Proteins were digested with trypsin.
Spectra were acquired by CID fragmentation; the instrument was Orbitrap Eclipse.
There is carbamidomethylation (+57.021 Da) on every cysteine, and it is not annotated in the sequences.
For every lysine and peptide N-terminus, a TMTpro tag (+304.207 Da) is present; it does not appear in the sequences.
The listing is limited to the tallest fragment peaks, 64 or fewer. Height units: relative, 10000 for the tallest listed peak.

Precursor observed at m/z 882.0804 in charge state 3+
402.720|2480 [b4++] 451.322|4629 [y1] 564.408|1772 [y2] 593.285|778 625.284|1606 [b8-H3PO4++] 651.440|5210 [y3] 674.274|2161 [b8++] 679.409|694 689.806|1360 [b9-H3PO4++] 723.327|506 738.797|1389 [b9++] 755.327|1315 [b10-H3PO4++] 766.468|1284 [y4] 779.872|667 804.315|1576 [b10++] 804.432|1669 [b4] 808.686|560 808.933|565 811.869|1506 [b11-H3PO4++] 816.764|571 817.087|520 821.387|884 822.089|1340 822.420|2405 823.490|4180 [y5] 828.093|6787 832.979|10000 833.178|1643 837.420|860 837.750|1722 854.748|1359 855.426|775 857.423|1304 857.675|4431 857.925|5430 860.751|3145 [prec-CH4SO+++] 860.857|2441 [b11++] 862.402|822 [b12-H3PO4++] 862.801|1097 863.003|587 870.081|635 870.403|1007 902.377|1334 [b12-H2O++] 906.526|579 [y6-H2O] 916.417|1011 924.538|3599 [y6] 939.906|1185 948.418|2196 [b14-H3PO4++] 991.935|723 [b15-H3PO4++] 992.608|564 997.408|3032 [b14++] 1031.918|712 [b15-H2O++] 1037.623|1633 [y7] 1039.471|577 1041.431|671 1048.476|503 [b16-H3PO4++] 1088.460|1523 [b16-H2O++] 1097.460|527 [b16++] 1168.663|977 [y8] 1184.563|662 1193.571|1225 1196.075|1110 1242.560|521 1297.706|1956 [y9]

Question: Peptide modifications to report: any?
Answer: Yes, the following: oxidation on M5 and phosphorylation on S6.

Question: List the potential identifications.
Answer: NRNDM(ox)S(ph)NDEMLTGDSIK, confident